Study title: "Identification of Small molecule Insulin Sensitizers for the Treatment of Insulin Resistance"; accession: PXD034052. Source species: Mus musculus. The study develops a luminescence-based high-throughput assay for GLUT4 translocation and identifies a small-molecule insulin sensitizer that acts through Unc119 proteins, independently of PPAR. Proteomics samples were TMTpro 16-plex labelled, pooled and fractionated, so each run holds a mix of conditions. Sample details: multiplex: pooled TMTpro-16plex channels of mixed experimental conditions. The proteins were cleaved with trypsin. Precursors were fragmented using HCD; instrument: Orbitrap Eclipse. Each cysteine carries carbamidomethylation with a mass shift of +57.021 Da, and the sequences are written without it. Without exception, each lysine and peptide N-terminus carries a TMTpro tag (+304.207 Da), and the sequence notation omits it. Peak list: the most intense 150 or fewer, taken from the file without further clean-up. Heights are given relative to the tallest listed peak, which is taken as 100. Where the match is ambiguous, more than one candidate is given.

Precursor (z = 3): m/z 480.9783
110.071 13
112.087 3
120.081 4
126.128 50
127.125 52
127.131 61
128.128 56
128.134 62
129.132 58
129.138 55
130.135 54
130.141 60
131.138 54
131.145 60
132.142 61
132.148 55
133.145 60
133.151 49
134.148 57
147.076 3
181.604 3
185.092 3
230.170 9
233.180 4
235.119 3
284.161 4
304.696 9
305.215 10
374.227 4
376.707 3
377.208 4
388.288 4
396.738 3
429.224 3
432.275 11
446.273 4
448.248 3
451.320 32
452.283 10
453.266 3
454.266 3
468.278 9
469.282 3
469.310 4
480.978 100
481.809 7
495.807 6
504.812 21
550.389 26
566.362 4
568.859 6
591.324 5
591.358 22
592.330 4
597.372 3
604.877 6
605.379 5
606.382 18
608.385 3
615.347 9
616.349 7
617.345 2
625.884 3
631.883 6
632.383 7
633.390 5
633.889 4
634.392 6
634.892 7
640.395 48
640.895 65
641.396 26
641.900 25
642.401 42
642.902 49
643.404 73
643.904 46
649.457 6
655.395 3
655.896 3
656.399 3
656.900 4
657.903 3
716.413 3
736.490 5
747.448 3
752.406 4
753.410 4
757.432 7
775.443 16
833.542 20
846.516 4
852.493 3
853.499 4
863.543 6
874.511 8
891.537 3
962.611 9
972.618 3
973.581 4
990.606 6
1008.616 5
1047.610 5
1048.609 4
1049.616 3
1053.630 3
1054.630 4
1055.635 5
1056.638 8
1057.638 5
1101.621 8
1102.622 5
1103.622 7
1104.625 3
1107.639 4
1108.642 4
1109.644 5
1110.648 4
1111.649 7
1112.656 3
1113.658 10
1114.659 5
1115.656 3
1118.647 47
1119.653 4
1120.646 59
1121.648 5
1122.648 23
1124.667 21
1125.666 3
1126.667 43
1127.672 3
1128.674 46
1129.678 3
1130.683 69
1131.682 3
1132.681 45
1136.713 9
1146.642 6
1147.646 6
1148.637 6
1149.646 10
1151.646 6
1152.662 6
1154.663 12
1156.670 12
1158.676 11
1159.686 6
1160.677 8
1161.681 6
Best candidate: FRPSVVK, 98%
Mods: only the fixed ones | Formula: C55[13C]14H115N13[15N]4O15 | Calculated monoisotopic mass: 1439.9110 Da | Error: +1.5 ppm | Explained intensity: 50% | Bond coverage: 6 of 6 | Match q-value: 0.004 | Protein's organism: Mus musculus | Order not fixed by the main ion series: none
Fragment assignments: precursor³⁺ = 480.978, tag reporter = 128.134, tag reporter = 127.131, tag reporter = 132.142, tag reporter = 130.141, tag reporter = 131.145, tag reporter = 133.145, tag reporter = 129.132, tag reporter = 134.148, tag reporter = 128.128, tag reporter = 129.138, tag reporter = 132.148, tag reporter = 131.138, tag reporter = 130.135, tag reporter = 127.125, tag reporter = 126.128, tag reporter = 133.151, y1 = 451.320, y2 = 550.389, b2-NH3 = 591.358, y5 = 833.542, b4-NH3 = 775.443, b1 = 452.283, tag ion = 305.215, a6 = 962.611, b2²⁺ = 304.696, b5-NH3 = 874.511, b6 = 990.606, y3 = 649.457, b6²⁺ = 495.807, a5 = 863.543, y4 = 736.490, b6-NH3 = 973.581, b5²⁺ = 446.273, imm F = 120.081, b2 = 608.385, b5 = 891.537, imm R-NH3 = 112.087, y6-NH3 = 972.618, b4²⁺ = 396.738